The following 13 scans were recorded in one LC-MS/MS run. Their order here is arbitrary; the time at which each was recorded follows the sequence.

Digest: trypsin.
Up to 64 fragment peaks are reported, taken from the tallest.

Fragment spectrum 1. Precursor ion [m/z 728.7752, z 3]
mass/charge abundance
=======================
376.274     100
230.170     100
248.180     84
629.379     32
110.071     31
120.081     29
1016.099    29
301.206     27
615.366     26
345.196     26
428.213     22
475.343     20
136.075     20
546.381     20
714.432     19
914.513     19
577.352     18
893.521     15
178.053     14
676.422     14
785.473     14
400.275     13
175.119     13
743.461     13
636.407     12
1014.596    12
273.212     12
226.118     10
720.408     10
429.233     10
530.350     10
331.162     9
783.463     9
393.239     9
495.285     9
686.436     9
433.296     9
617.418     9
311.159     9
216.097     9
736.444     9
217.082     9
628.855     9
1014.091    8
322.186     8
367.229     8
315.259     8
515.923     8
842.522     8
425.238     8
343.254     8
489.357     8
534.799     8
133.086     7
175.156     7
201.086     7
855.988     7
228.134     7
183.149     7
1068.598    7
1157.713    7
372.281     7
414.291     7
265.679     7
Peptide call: [TMT6plex]-AVTNVAELNALVERVK[TMT6plex]
Estimated probability: 99%
Annotated peaks:
230.170: tag ion
273.212: a1
301.206: b1
372.281: a2
376.274: y1
400.275: b2
428.213: internal-AELN
475.343: y2
615.366: b4
686.436: a5
714.432: b5
743.461: y4-NH3
785.473: b6
842.522: y5-NH3
914.513: b7
1157.713: y8
tR = 62.0 min

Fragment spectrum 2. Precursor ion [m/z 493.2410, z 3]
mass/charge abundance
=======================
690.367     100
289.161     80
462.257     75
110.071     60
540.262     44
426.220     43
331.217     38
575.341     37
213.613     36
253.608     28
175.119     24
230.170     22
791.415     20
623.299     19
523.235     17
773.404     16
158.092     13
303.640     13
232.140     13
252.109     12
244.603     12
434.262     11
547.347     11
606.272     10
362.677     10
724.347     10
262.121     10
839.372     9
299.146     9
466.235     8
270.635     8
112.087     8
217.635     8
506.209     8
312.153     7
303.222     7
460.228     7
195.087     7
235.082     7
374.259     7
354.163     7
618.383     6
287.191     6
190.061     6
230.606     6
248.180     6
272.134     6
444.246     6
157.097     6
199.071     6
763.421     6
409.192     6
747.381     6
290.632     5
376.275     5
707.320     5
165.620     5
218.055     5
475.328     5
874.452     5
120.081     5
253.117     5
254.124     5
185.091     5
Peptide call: [TMT6plex]-TMLDTM[Oxidation]NHGGR
Estimated probability: 99%
Annotated peaks:
110.071: imm H
112.087: imm R-NH3
158.092: y1-NH3
175.119: y1
195.087: internal-HG
213.613: y4^2
230.170: tag ion
232.140: y2
252.109: internal-NH
262.121: y5-NH3^2
270.635: y5^2
272.134: y3-NH3
289.161: y3
303.222: a1
331.217: b1
409.192: y4-NH3
426.220: y4
434.262: a2
444.246: b2-H2O
462.257: b2
523.235: y5-NH3
540.262: y5
547.347: a3
575.341: b3
623.299: y6-CH4SO
690.367: b4
724.347: y7-CH4SO
763.421: a5
773.404: b5-H2O
791.415: b5
839.372: y8-CH4SO
874.452: b6-CH4SO
tR = 28.9 min

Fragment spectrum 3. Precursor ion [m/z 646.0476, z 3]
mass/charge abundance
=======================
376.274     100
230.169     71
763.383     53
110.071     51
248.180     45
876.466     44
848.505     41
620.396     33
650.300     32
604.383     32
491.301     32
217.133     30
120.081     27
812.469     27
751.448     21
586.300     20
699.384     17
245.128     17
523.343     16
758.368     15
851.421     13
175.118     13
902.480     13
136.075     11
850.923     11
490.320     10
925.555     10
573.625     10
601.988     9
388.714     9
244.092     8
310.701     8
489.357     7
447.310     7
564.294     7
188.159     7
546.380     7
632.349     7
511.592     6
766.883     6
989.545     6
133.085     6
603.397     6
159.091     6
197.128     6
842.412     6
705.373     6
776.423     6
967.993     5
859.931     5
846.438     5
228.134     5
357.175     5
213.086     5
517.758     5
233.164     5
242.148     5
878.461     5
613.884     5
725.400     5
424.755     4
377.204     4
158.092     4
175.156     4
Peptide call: [TMT6plex]-M[Oxidation]SADLLIVPFIDK[TMT6plex]
Estimated probability: 99%
Annotated peaks:
120.081: imm F
230.169: tag ion
376.274: y1
377.204: b1
424.755: y5^2
491.301: y2
586.300: b4-CH4SO
604.383: y3
650.300: b4
699.384: b5-CH4SO
751.448: y4
763.383: b5
812.469: b6-CH4SO
848.505: y5
876.466: b6
925.555: b7-CH4SO
989.545: b7
tR = 72.5 min

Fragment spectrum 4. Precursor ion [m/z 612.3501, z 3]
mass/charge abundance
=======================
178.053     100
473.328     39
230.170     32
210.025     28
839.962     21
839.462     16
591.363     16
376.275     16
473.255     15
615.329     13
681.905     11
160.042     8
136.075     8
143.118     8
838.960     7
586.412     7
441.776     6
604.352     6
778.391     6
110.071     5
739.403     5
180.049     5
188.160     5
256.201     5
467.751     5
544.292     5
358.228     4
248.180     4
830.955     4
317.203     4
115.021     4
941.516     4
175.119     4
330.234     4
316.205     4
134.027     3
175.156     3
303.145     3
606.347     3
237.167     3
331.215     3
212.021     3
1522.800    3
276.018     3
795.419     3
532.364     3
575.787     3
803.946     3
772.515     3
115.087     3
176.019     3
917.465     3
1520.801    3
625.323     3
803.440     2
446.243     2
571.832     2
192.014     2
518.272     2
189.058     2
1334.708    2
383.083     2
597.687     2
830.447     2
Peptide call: [TMT6plex]-QDAAYRESVLPK[TMT6plex]
Estimated probability: 99%
Annotated peaks:
136.075: imm Y
230.170: tag ion
237.167: y2^2
330.234: a1
358.228: b1
376.275: y1
467.751: b6^2
473.255: b2
473.328: y2
544.292: b3
575.787: b8^2
586.412: y3
606.347: p-H2O^3
615.329: b4
625.323: b9^2
681.905: y10^2
772.515: y5
778.391: b5
917.465: b6-NH3
tR = 39.6 min

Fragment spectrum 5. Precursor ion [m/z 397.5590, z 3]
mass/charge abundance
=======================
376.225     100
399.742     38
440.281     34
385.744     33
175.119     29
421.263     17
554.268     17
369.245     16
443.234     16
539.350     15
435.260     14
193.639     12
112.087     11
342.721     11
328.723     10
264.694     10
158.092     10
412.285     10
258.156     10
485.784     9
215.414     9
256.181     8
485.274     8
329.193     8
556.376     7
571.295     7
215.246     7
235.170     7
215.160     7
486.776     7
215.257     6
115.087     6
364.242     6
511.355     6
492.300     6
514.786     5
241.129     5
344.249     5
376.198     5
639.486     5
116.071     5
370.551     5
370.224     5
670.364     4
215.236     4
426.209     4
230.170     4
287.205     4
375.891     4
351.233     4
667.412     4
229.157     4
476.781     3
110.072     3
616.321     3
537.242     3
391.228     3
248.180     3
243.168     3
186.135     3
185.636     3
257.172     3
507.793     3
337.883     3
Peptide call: [TMT6plex]-RAVQNAM[Oxidation]R
Estimated probability: 99%
Annotated peaks:
112.087: imm R-NH3
158.092: y1-NH3
175.119: y1
193.639: b1^2
229.157: b2^2
230.170: tag ion
258.156: y2-CH4SO
329.193: y3-CH4SO
342.721: b4^2
376.225: p-CH4SO^3
391.228: b5-NH3^2
399.742: b5^2
435.260: b6^2
440.281: b2-NH3
443.234: y4-CH4SO
539.350: b3-NH3
556.376: b3
571.295: y5-CH4SO
667.412: b4-NH3
670.364: y6-CH4SO
tR = 19.5 min

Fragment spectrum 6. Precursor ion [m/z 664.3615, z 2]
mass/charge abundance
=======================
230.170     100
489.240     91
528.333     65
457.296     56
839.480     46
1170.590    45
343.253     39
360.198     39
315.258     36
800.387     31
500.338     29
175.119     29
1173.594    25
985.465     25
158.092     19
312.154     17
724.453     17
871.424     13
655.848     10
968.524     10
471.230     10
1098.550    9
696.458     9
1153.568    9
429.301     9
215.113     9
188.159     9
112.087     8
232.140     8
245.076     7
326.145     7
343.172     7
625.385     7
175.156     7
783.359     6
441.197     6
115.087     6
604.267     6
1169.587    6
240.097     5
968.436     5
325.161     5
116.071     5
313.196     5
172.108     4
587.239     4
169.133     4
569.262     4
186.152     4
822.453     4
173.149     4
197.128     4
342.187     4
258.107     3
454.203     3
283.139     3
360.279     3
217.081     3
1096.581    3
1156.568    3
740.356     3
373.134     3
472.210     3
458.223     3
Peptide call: [TMT6plex]-LNAPVDEQGR
Estimated probability: 99%
Annotated peaks:
112.087: imm R-NH3
158.092: y1-NH3
169.133: internal-PV-CO
175.119: y1
197.128: internal-PV
215.113: y2-NH3
217.081: internal-DE-CO
230.170: tag ion
232.140: y2
240.097: internal-EQ-H2O
245.076: internal-DE
258.107: internal-EQ
283.139: internal-NAP
312.154: internal-PVD
315.258: a1
342.187: y3-H2O
343.172: y3-NH3
343.253: b1
360.198: y3
373.134: internal-DEQ
429.301: a2
441.197: internal-PVDE
457.296: b2
471.230: y4-H2O
472.210: y4-NH3
489.240: y4
500.338: a3
528.333: b3
587.239: y5-NH3
604.267: y5
625.385: b4
655.848: p-NH3^2
696.458: a5
724.453: b5
783.359: y7-NH3
800.387: y7
822.453: b6-NH3
839.480: b6
871.424: y8
968.436: y9-NH3
968.524: b7
985.465: y9
1096.581: b8
tR = 34.9 min

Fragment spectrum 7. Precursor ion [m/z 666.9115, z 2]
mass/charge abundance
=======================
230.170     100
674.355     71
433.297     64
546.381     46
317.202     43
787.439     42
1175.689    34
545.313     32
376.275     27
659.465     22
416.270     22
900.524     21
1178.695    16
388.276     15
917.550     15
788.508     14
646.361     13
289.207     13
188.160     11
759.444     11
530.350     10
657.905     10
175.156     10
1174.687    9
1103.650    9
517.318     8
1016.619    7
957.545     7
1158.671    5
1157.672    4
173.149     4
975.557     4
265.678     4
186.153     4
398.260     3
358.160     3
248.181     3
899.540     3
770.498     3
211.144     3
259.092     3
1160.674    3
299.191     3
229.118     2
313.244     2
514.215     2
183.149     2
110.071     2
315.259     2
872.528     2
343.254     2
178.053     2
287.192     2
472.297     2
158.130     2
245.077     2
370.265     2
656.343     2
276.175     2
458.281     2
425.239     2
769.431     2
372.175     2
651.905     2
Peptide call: [TMT6plex]-SVEEILGK[TMT6plex]
Estimated probability: 99%
Annotated peaks:
229.118: internal-VE
230.170: tag ion
259.092: internal-EE
289.207: a1
317.202: b1
358.160: internal-VEE
372.175: internal-EEI
376.275: y1
388.276: a2
398.260: b2-H2O
416.270: b2
433.297: y2
517.318: a3
545.313: b3
546.381: y3
646.361: a4
656.343: b4-H2O
657.905: p-H2O^2
659.465: y4
674.355: b4
759.444: a5
769.431: b5-H2O
770.498: y5-H2O
787.439: b5
788.508: y5
872.528: a6
899.540: y6-H2O
900.524: b6
917.550: y6
957.545: b7
1016.619: y7
tR = 53.9 min

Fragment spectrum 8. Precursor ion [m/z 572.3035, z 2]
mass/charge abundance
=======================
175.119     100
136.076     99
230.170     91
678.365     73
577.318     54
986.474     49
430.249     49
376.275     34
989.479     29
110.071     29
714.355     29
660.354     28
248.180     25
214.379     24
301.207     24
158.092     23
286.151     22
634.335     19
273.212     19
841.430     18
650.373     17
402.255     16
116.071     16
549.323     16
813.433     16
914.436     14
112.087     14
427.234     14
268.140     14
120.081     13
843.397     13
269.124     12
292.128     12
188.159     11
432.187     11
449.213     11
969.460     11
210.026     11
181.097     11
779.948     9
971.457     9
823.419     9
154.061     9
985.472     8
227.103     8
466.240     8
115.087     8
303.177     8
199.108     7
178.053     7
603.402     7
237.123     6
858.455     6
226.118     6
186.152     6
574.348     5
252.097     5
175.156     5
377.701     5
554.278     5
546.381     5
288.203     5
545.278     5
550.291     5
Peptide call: [TMT6plex]-AEFTYQR
Estimated probability: 99%
Annotated peaks:
112.087: imm R-NH3
120.081: imm F
136.076: imm Y
158.092: y1-NH3
175.119: y1
230.170: tag ion
273.212: a1
286.151: y2-NH3
292.128: internal-YQ
301.207: b1
303.177: y2
402.255: a2
430.249: b2
449.213: y3-NH3
466.240: y3
549.323: a3
577.318: b3
650.373: a4
660.354: b4-H2O
678.365: b4
714.355: y5
813.433: a5
823.419: b5-H2O
841.430: b5
843.397: y6
tR = 37.2 min

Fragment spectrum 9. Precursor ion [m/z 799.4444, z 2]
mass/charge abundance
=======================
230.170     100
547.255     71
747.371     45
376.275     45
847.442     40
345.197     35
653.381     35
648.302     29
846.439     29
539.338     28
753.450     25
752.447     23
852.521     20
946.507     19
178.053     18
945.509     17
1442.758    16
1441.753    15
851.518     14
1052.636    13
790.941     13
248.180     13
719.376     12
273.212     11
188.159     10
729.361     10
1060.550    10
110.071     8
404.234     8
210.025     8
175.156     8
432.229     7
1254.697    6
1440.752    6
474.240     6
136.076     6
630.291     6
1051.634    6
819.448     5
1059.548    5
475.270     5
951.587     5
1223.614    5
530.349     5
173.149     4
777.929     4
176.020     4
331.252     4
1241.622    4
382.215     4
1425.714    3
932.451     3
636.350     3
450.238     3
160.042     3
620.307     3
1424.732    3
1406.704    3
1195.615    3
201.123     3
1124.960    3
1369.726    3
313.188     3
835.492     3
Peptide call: [TMT6plex]-DSDTVVVNYK[TMT6plex]
Estimated probability: 99%
Annotated peaks:
136.076: imm Y
201.123: internal-TV
230.170: tag ion
313.188: internal-VVN
345.197: b1
376.275: y1
404.234: a2
432.229: b2
539.338: y2
547.255: b3
620.307: a4
630.291: b4-H2O
636.350: y3-NH3
648.302: b4
653.381: y3
719.376: a5
729.361: b5-H2O
747.371: b5
752.447: y4
846.439: b6
851.518: y5
945.509: b7
946.507: b7 isotope
1051.634: y7
1059.548: b8
tR = 42.3 min

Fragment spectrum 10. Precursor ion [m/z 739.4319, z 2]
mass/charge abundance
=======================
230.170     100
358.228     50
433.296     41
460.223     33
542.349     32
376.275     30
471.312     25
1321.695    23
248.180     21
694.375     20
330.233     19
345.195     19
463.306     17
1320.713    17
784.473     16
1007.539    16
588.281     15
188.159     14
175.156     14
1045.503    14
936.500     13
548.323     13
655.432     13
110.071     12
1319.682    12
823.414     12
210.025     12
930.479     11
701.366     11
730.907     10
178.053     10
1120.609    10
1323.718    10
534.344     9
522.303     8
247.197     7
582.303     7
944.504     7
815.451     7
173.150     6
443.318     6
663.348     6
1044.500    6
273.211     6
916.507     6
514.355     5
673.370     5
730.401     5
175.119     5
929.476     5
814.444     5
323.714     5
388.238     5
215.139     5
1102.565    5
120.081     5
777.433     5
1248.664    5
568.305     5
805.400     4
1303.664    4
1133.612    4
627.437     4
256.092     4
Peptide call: [TMT6plex]-QLALEC[Carbamidomethyl]ASK[TMT6plex]
Estimated probability: 90%
Annotated peaks:
230.170: tag ion
330.233: a1
358.228: b1
376.275: y1
443.318: a2
463.306: y2
471.312: b2
514.355: a3
534.344: y3
542.349: b3
627.437: a4
655.432: b4
694.375: y4
730.907: p-NH3^2
784.473: b5
805.400: y5-H2O
823.414: y5
916.507: a6
936.500: y6
944.504: b6
1007.539: y7
1102.565: b8
tR = 43.2 min

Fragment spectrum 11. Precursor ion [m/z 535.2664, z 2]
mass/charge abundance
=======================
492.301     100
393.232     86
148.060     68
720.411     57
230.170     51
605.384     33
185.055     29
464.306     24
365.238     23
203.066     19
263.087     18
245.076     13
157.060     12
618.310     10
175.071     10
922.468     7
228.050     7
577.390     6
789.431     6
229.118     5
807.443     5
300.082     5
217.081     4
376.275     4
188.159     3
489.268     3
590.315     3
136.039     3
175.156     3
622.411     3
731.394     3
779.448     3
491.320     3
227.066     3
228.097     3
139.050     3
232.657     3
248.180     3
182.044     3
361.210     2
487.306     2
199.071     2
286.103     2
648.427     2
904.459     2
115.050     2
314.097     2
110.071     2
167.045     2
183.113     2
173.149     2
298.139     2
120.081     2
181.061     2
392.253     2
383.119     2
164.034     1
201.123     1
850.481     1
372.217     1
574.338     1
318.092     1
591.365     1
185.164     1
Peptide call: [TMT6plex]-YVLDSDE
Estimated probability: 99%
Annotated peaks:
148.060: y1
175.071: internal-DS-CO
185.055: internal-DS-H2O
201.123: internal-LD-CO
203.066: internal-DS
229.118: internal-LD
230.170: tag ion
245.076: y2-H2O
263.087: y2
300.082: internal-DSD-H2O
318.092: internal-DSD
365.238: a1
393.232: b1
464.306: a2
492.301: b2
577.390: a3
605.384: b3
720.411: b4
779.448: a5
789.431: b5-H2O
807.443: b5
904.459: b6-H2O
922.468: b6
tR = 47.0 min

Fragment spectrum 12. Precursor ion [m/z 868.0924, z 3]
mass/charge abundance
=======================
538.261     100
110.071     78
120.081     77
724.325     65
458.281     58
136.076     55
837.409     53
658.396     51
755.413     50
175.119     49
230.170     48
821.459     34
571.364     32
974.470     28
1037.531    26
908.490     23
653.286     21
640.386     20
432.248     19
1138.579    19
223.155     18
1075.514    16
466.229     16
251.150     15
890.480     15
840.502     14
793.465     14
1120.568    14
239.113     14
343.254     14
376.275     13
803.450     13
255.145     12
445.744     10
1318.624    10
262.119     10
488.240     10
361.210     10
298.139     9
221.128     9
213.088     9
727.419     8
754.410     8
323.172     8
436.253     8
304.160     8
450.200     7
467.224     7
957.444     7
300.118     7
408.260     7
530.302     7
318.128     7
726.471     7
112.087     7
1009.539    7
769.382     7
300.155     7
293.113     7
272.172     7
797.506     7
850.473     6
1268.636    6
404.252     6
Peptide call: [TMT6plex]-LDLSYSETFNQTHLADAYER
Estimated probability: 99%
Annotated peaks:
110.071: imm H
112.087: imm R-NH3
120.081: imm F
136.076: imm Y
175.119: y1
223.155: internal-HL-CO
230.170: tag ion
239.113: internal-TH
251.150: internal-HL
262.119: internal-FN
293.113: internal-YE
300.118: internal-SET-H2O
300.155: internal-LAD
304.160: y2
318.128: internal-SET
343.254: b1
450.200: y3-NH3
458.281: b2
467.224: y3
538.261: y4
571.364: b3
640.386: b4-H2O
653.286: y5
658.396: b4
724.325: y6
793.465: a5
803.450: b5-H2O
821.459: b5
837.409: y7
890.480: b6-H2O
908.490: b6
957.444: y8-NH3
974.470: y8
1009.539: a7
1037.531: b7
1075.514: y9
1120.568: b8-H2O
1138.579: b8
tR = 55.8 min

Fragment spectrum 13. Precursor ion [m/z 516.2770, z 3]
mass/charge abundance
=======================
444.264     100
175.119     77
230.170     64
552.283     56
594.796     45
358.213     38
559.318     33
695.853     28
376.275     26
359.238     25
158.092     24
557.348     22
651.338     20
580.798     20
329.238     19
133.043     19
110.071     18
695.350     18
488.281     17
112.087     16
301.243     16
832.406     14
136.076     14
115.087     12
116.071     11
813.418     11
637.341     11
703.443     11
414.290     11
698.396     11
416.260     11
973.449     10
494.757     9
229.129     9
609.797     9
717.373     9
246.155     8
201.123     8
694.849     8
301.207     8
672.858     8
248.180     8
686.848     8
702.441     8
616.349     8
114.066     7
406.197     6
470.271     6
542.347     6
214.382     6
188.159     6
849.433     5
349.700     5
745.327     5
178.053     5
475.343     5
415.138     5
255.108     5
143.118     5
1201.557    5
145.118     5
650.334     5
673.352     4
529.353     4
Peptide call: [TMT6plex]-VDIC[Carbamidomethyl]DRAELAR
Estimated probability: 99%
Annotated peaks:
112.087: imm R-NH3
133.043: imm C(cam)
158.092: y1-NH3
175.119: y1
229.129: y2-NH3
230.170: tag ion
246.155: y2
301.243: a1
329.238: b1
349.700: y6-NH3^2
358.213: y6^2
359.238: y3
444.264: b2
470.271: y4-H2O
488.281: y4
494.757: b6^2
529.353: a3
552.283: y9^2
557.348: b3
559.318: y5
594.796: b8^2
609.797: y10^2
651.338: b9^2
698.396: y6-NH3
717.373: b4
813.418: y7-NH3
832.406: b5
973.449: y8-NH3
1201.557: y10-NH3
tR = 38.7 min